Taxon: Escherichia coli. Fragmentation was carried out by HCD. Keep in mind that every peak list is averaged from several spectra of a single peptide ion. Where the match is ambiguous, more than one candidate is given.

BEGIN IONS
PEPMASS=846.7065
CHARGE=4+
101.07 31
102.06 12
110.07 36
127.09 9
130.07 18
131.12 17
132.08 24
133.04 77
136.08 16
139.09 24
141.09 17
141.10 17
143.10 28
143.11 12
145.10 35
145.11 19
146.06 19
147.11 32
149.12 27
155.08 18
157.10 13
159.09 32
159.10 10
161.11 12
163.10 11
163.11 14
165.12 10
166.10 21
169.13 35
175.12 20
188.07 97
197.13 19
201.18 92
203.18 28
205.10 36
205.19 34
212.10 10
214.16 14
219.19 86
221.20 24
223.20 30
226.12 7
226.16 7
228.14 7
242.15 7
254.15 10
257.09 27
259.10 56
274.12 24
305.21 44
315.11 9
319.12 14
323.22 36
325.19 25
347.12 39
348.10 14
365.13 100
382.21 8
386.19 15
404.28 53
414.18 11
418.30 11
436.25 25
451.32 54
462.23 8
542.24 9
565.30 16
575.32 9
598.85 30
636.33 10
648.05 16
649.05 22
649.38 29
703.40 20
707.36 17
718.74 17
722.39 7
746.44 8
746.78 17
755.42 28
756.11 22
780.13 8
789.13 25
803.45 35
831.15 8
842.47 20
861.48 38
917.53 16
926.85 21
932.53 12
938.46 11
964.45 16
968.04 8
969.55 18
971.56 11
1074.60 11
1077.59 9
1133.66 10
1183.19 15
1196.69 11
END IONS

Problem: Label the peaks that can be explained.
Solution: {"205.10": "y1 +W", "365.13": "y2 +C[Carbamidomethyl]", "436.25": "b1 +[iTRAQ8plex]-M", "565.30": "b2 +E", "636.33": "b3 +A", "1196.69": "b6 +AGK[iTRAQ8plex]", "598.85": "b6++", "755.42": "b9++ +PTD", "971.56": "b10++ +K[iTRAQ8plex]", "648.05": "b10+++", "1133.66": "b13++ +PNL", "756.11": "b13+++", "1183.19": "b14++ +V", "789.13": "b14+++", "842.47": "b15+++ +C[Carbamidomethyl]", "861.48": "b16+++ +G", "926.85": "b18+++ +PV", "969.55": "b19+++ +Q", "347.12": "y2-H2O", "254.15": "int GPV", "315.11": "int C[Carbamidomethyl]GP", "325.19": "int PNL", "382.21": "int GPVQ", "414.18": "int VC[Carbamidomethyl]GP", "649.38": "int TDK[iTRAQ8plex]", "746.44": "int K[iTRAQ8plex]PTD", "101.07": "Q immonium", "102.06": "E immonium", "133.04": "C(cam) immonium", "159.09": "W immonium", "305.21": "intact tag"}

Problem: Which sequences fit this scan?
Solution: [iTRAQ8plex]-MEAAGK[iTRAQ8plex]PTDK[iTRAQ8plex]PNLVC[Carbamidomethyl]GPVQIC[Carbamidomethyl]W
Probability: 0.99

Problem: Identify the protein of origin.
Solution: Glutamate decarboxylase alpha (gadA, P69908), residues 145 to 166 (shared; other genes: 1).

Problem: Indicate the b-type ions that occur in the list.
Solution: b1, b2, b3, b6, b9, b10, b13, b14, b15, b16, b18 and b19.